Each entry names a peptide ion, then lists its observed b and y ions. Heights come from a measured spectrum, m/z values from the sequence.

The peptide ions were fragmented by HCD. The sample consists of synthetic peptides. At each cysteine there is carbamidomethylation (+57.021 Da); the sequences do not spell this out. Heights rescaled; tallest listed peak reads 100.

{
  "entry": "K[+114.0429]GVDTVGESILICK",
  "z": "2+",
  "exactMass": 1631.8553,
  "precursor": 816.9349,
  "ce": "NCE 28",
  "mz_values": [147.113, 300.167, 307.143, 399.235, 420.228, 514.262, 533.312, 615.310, 646.396, 714.378, 733.428, 771.400, 862.470, 900.442, 919.492, 987.474, 1018.560, 1100.558, 1119.608, 1213.642, 1234.635, 1326.726, 1333.703, 1390.725],
  "intensity_values": [14.0, 19.0, 100.0, 57.0, 36.0, 33.0, 37.0, 19.0, 7.0, 45.0, 18.0, 8.0, 10.0, 15.0, 91.0, 8.0, 27.0, 16.0, 34.0, 28.0, 57.0, 27.0, 24.0, 26.0],
  "label": ["y1", "b2", "y2", "b3", "y3", "b4", "y4", "b5", "y5", "b6", "y6", "b7", "y7", "b8", "y8", "b9", "y9", "b10", "y10", "b11", "y11", "b12", "y12", "y13"]
}

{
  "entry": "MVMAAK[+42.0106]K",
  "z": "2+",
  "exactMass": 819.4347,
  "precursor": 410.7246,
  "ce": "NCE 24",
  "mz_values": [147.113, 231.116, 295.670, 317.218, 345.204, 362.157, 388.255, 459.293, 590.333, 689.401],
  "intensity_values": [3.0, 31.0, 5.0, 6.0, 1.0, 2.0, 9.0, 20.0, 100.0, 18.0],
  "label": ["y1", "b2", "y5++", "y2", "y6++", "b3", "y3", "y4", "y5", "y6"]
}

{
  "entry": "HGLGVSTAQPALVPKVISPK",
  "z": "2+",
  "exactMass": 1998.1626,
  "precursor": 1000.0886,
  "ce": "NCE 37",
  "mz_values": [147.113, 195.088, 244.166, 308.172, 331.198, 365.193, 444.282, 464.262, 474.749, 510.267, 526.347, 543.350, 551.294, 566.809, 652.341, 723.378, 768.498, 778.451, 851.437, 867.566, 980.650, 1019.527, 1132.611, 1148.740, 1231.679, 1276.799, 1347.836, 1448.884, 1456.827, 1535.916],
  "intensity_values": [20.0, 70.0, 57.0, 34.0, 62.0, 32.0, 17.0, 60.0, 11.0, 10.0, 10.0, 14.0, 20.0, 4.0, 12.0, 30.0, 100.0, 8.0, 89.0, 14.0, 8.0, 28.0, 44.0, 58.0, 77.0, 6.0, 11.0, 6.0, 5.0, 11.0],
  "label": ["y1", "b2", "y2", "b3", "y3", "b4", "y4", "b5", "b10++", "b11++", "y10++", "y5", "b6", "b12++", "b7", "b8", "y7", "b16++", "b9", "y8", "y9", "b11", "b12", "y11", "b13", "y12", "y13", "y14", "b15", "y15"]
}

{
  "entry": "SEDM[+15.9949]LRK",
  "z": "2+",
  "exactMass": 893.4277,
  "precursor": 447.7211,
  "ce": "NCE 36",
  "mz_values": [147.113, 217.082, 282.170, 303.214, 332.109, 339.684, 404.205, 416.298, 563.333, 678.360, 807.403],
  "intensity_values": [38.5, 100.0, 7.7, 30.8, 28.2, 20.5, 7.7, 48.7, 33.3, 87.2, 12.8],
  "label": ["y1", "b2", "y4++", "y2", "b3", "y5++", "y6++", "y3", "y4", "y5", "y6"]
}

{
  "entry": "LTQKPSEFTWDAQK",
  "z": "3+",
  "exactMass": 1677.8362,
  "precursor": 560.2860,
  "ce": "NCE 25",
  "mz_values": [147.113, 215.139, 275.171, 324.161, 346.208, 374.685, 448.219, 461.235, 466.248, 516.772, 604.783, 647.315, 668.830, 702.843, 732.859, 748.362, 766.873, 783.383, 784.420, 895.431, 931.488, 1032.536, 1208.558],
  "intensity_values": [35.3, 52.9, 5.9, 11.8, 23.5, 17.7, 5.9, 47.1, 17.7, 5.9, 11.8, 82.4, 29.4, 5.9, 58.8, 70.6, 11.8, 100.0, 41.2, 17.7, 17.7, 11.8, 52.9],
  "label": ["y1", "b2", "y2", "y5++", "y3", "y6++", "y7++", "y4", "b8++", "b9++", "y10++", "y5", "y11++", "b12++", "y12++", "y6", "b13++", "y13++", "b7", "y7", "b8", "b9", "y10"]
}

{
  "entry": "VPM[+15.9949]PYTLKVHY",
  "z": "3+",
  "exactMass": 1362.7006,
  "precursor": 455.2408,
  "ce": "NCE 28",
  "mz_values": [182.081, 197.128, 319.140, 418.208, 462.253, 510.779, 546.303, 584.297, 591.821, 632.823, 659.388, 760.435, 1020.551],
  "intensity_values": [52.9, 11.8, 29.4, 17.6, 5.9, 100.0, 29.4, 52.9, 11.8, 100.0, 11.8, 17.6, 47.1],
  "label": ["y1", "b2", "y2", "y3", "y7++", "y8++", "y4", "y9++", "b10++", "y10++", "y5", "y6", "y8"]
}

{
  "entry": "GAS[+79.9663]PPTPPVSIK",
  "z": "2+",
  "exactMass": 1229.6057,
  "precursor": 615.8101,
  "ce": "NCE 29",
  "mz_values": [129.066, 147.113, 260.197, 296.064, 347.229, 419.755, 468.282, 543.350, 587.299, 640.403, 741.451, 838.503, 935.556],
  "intensity_values": [2.0, 21.0, 9.0, 18.0, 8.0, 16.0, 100.0, 7.0, 8.0, 78.0, 71.0, 100.0, 38.0],
  "label": ["b2", "y1", "y2", "b3", "y3", "y8++", "y9++", "y5", "y11++", "y6", "y7", "y8", "y9"]
}

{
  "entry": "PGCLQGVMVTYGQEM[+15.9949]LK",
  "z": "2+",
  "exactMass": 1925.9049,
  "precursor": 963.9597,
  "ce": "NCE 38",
  "mz_values": [147.113, 155.081, 260.197, 315.112, 407.232, 428.196, 536.275, 556.255, 613.276, 712.345, 721.355, 843.385, 884.418, 942.454, 985.466, 1084.534, 1215.575, 1371.665],
  "intensity_values": [13.0, 9.0, 10.0, 100.0, 10.0, 23.0, 7.0, 20.0, 7.0, 14.0, 9.0, 7.0, 3.0, 4.0, 9.0, 3.0, 4.0, 3.0],
  "label": ["y1", "b2", "y2", "b3", "y3", "b4", "y4", "b5", "b6", "b7", "y6", "b8", "y7", "b9", "y8", "y9", "y10", "y12"]
}

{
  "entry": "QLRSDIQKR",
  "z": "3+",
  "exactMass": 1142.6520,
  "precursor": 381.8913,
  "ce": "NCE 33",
  "mz_values": [175.119, 242.150, 243.145, 272.682, 303.214, 398.251, 431.272, 485.283, 544.357, 600.310, 659.383, 713.394, 746.416],
  "intensity_values": [38.0, 2.0, 2.0, 7.0, 27.0, 18.0, 58.0, 13.0, 18.0, 100.0, 15.0, 4.0, 8.0],
  "label": ["y1", "b2", "b4++", "y4++", "y2", "b3", "y3", "b4", "y4", "b5", "y5", "b6", "y6"]
}

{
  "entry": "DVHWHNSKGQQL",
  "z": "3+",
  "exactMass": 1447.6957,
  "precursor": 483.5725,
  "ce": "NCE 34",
  "mz_values": [132.102, 215.103, 260.160, 338.154, 352.162, 395.175, 438.691, 456.238, 502.738, 531.249, 538.241, 573.336, 595.279, 617.807, 659.308, 660.367, 675.300, 774.410, 789.343, 876.375, 911.469, 1004.470],
  "intensity_values": [72.2, 22.2, 8.9, 30.0, 100.0, 35.5, 20.0, 7.8, 12.2, 11.1, 23.3, 4.4, 48.9, 16.7, 6.7, 6.7, 20.0, 11.1, 10.0, 11.1, 7.8, 2.2],
  "label": ["y1", "b2", "y2", "b5++", "b3", "b6++", "b7++", "y8++", "b8++", "b9++", "b4", "y5", "b10++", "y10++", "b11++", "y6", "b5", "y7", "b6", "b7", "y8", "b8"]
}

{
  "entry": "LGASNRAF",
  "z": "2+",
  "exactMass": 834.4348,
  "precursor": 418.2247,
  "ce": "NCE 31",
  "mz_values": [166.086, 171.113, 242.150, 393.224, 507.267, 594.299, 599.326, 665.337, 722.358],
  "intensity_values": [2.0, 19.0, 2.0, 2.0, 8.0, 26.0, 1.0, 29.0, 100.0],
  "label": ["y1", "b2", "b3", "y3", "y4", "y5", "b6", "y6", "y7"]
}

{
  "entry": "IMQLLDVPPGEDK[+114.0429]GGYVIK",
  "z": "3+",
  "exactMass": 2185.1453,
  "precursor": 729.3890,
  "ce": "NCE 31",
  "mz_values": [147.113, 245.132, 260.197, 373.190, 486.274, 497.272, 636.372, 638.830, 687.357, 714.385, 736.891, 794.404, 813.454, 850.946, 878.509, 907.488, 993.536, 1179.600, 1276.653, 1373.706, 1472.774],
  "intensity_values": [6.0, 5.0, 4.0, 13.0, 4.0, 1.0, 3.0, 8.0, 100.0, 2.0, 4.0, 2.0, 1.0, 3.0, 3.0, 2.0, 2.0, 2.0, 9.0, 15.0, 1.0],
  "label": ["y1", "b2", "y2", "b3", "b4", "y8++", "y6", "y11++", "y12++", "b6", "y13++", "y14++", "b7", "y15++", "y7", "y16++", "y8", "y10", "y11", "y12", "y13"]
}

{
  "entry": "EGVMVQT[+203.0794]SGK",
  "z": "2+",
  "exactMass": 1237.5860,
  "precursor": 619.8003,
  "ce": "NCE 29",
  "mz_values": [147.113, 187.071, 286.140, 291.166, 417.180, 516.249, 595.293, 644.307, 723.352, 822.420, 953.461],
  "intensity_values": [23.0, 89.0, 100.0, 32.0, 25.0, 32.0, 7.0, 22.0, 47.0, 55.0, 66.0],
  "label": ["y1", "b2", "b3", "y3", "b4", "b5", "y4", "b6", "y5", "y6", "y7"]
}